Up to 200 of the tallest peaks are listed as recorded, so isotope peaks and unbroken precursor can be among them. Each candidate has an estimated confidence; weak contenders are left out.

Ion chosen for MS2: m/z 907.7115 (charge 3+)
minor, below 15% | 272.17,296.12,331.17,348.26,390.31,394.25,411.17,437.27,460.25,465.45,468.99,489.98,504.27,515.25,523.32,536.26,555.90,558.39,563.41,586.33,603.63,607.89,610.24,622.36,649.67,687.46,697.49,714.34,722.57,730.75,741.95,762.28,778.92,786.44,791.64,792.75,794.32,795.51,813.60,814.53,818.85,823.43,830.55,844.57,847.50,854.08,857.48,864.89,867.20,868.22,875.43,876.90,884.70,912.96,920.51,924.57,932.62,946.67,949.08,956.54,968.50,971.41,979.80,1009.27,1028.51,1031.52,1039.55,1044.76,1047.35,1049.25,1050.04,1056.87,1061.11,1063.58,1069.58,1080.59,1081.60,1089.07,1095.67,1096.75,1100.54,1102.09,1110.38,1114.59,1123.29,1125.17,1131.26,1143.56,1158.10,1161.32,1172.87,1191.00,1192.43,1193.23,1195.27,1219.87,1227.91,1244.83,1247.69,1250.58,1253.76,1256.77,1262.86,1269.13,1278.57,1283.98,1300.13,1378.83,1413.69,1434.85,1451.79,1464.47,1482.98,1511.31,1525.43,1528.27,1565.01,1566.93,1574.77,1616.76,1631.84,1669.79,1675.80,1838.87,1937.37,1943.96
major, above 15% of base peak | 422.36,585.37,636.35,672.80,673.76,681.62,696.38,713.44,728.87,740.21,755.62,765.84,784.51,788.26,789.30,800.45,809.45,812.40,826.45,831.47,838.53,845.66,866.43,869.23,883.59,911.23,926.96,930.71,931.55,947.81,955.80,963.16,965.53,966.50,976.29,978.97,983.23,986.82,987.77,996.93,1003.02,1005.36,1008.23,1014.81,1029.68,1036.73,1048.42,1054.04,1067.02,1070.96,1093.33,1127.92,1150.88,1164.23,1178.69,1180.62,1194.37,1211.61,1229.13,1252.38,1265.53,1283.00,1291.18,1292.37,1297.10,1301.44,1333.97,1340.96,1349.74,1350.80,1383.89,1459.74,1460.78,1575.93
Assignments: 422.36 is y3; 585.37 is y4; 586.33 is y4 13C; 696.38 is y5-17; 697.49 is y5-17 13C; 713.44 is y5; 714.34 is y5 13C; 812.40 is y6; 813.60 is y6 13C; 838.53 is b14^2; 866.43 is b7; 883.59 is y7; 884.70 is y7 13C; 955.80 is b16^2; 965.53 is b8; 966.50 is b8 13C; 1005.36 is b17^2; 1028.51 is y8-18; 1080.59 is b9; 1150.88 is b19^2; 1194.37 is b20^2; 1278.57 is b11-18; 1459.74 is b12; 1460.78 is b12 13C; 1574.77 is b13; 1675.80 is b14; 1838.87 is b15 or y15-17
Likeliest peptide: [Formyl]-GNDDHWIVDTDYDTYAVQYSC[Carbamidomethyl]R
Assignment confidence: 40%
Could also be: other 60%

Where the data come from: Species of origin: Homo sapiens. The sample: material: blood plasma, immunodepleted of 14 abundant proteins. The protease used was trypsin. For these measurements the instrument was LTQ Orbitrap Elite and fragmentation was done by CID. Fragments were measured at unit resolution, so match them within 0.5 m/z.